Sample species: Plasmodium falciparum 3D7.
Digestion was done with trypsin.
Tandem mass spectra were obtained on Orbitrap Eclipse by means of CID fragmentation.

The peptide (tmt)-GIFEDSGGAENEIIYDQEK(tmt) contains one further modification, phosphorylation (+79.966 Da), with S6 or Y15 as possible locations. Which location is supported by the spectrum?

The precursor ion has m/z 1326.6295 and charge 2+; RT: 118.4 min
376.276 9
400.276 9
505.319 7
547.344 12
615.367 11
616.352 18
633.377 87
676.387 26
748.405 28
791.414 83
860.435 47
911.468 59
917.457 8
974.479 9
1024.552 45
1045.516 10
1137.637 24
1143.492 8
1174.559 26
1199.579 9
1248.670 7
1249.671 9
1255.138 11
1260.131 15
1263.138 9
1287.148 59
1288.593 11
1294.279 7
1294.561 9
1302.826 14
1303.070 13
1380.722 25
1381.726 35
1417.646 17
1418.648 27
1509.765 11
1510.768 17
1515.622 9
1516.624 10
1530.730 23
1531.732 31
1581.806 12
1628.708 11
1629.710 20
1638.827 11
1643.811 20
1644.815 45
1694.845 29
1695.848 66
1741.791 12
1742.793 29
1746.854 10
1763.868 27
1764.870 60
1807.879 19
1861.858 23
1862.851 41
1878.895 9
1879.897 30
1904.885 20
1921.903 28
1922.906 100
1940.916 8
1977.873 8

The peptide is (tmt)-GIFEDS(ph)GGAENEIIYDQEK(tmt); the site is S6. The observation of y5 at 911.468, y6 at 1024.552 and y13 at 1694.845 is consistent with S6 and inconsistent with Y15.

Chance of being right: 99%
Explained peaks:
m/z 376.276: y1
m/z 400.276: b2
m/z 505.319: y2
m/z 547.344: b3
m/z 615.367: y3-H2O
m/z 616.352: y3-NH3
m/z 633.377: y3
m/z 676.387: b4
m/z 748.405: y4
m/z 791.414: b5
m/z 860.435: b6-H3PO4
m/z 911.468: y5
m/z 917.457: b7-H3PO4
m/z 974.479: b8-H3PO4
m/z 1024.552: y6
m/z 1045.516: b9-H3PO4
m/z 1137.637: y7
m/z 1143.492: b9
m/z 1174.559: b10-H3PO4
m/z 1248.670: y8-H2O
m/z 1249.671: y8-H2O isotope
m/z 1288.593: b11-H3PO4
m/z 1380.722: y9
m/z 1381.726: y9 isotope
m/z 1417.646: b12-H3PO4
m/z 1418.648: b12-H3PO4 isotope
m/z 1509.765: y10
m/z 1510.768: y10 isotope
m/z 1515.622: b12
m/z 1516.624: b12 isotope
m/z 1530.730: b13-H3PO4
m/z 1531.732: b13-H3PO4 isotope
m/z 1628.708: b13
m/z 1629.710: b13 isotope
m/z 1643.811: b14-H3PO4
m/z 1694.845: y13
m/z 1741.791: b14
m/z 1763.868: y14-H3PO4
m/z 1861.858: y14
m/z 1862.851: y14 isotope
m/z 1878.895: y15-H3PO4
m/z 1921.903: b16-H3PO4